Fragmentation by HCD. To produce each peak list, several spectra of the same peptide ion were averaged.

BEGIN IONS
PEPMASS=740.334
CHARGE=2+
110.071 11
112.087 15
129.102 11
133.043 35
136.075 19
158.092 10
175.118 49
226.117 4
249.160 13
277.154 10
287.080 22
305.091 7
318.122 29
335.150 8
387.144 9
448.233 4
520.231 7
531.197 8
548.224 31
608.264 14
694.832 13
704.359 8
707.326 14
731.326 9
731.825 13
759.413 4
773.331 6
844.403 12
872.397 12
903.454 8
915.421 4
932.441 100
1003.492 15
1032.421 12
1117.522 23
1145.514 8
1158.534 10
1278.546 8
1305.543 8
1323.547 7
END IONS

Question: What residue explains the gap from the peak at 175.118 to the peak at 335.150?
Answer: Measured gap 160.032 versus residue mass 160.031: a match to cysteine (C) with carbamidomethylation.

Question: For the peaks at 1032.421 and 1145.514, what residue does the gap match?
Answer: Measured gap 113.093 versus residue mass 113.084: a match to leucine or isoleucine (L/I).

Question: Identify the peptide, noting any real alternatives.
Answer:
- GSC(+57.02)SRPQVC(+57.02)IC(+57.02)R: almost certain

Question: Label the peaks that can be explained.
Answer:
m/z 932.441: y7
m/z 175.118: y1
m/z 133.043: imm(C(cam))
m/z 548.224: b5
m/z 318.122: y2-NH3
m/z 1117.522: a10
m/z 287.080: b3-H2O
m/z 112.087: imm(R-NH3)
m/z 608.264: y4
m/z 707.326: y5
m/z 731.825: p-NH3++
m/z 1032.421: b9
m/z 872.397: b8
m/z 844.403: a8
m/z 158.092: y1-NH3
m/z 1158.534: y9-NH3
m/z 731.326: p-H2O++
m/z 1305.543: b11
m/z 531.197: b5-NH3
m/z 1145.514: b10
m/z 335.150: y2
m/z 520.231: a5
m/z 305.091: b3
m/z 773.331: b7
m/z 915.421: y7-NH3
m/z 448.233: y3
m/z 226.117: int(PQ)